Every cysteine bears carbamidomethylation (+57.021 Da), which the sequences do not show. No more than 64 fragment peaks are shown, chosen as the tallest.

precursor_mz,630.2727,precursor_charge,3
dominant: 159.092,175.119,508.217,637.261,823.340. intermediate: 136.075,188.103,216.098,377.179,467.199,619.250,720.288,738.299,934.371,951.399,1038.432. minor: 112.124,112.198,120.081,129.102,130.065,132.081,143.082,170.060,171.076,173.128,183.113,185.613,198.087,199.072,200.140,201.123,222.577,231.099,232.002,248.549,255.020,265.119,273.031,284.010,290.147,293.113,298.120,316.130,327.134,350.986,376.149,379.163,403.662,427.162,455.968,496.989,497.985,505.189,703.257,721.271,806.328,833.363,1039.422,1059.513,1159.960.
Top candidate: NTYETELSQWEMSDR - 99%
Modified residues: none
Explained intensity: 79%
Taxon: Homo sapiens
Neutral mass: 1887.796 Da
Residues the ladder does not order: N1-T2, E4-E6
Labelled peaks: 175.119 -> y1+; 290.147 -> y2+; 377.179 -> y3+; 508.217 -> y4+; 637.261 -> y5+; 823.340 -> y6+; 951.399 -> y7+; 1038.432 -> y8+; 216.098 -> b2+; 379.163 -> b3+; 738.299 -> b6+; 619.250 -> y5-H2O+; 403.662 -> y6-NH3++; 934.371 -> y7-NH3+; 467.199 -> y7-H2O++; 198.087 -> b2-H2O+; 199.072 -> b2-NH3+; 720.288 -> b6-H2O+; 721.271 -> b6-NH3+; 833.363 -> b7-H2O+; 188.103 -> a2+; 173.128 -> internal-LS-CO; 183.113 -> internal-LS-H2O; 201.123 -> internal-LS; 231.099 -> internal-ET; 265.119 -> internal-TY; 293.113 -> internal-YE; 298.120 -> internal-WE-H2O; 316.130 -> internal-WE; 136.075 -> imm. Y; 159.092 -> imm. W

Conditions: Material from Homo sapiens was analysed. The protein sample was treated with trypsin for digestion. Which fragmentation method? HCD.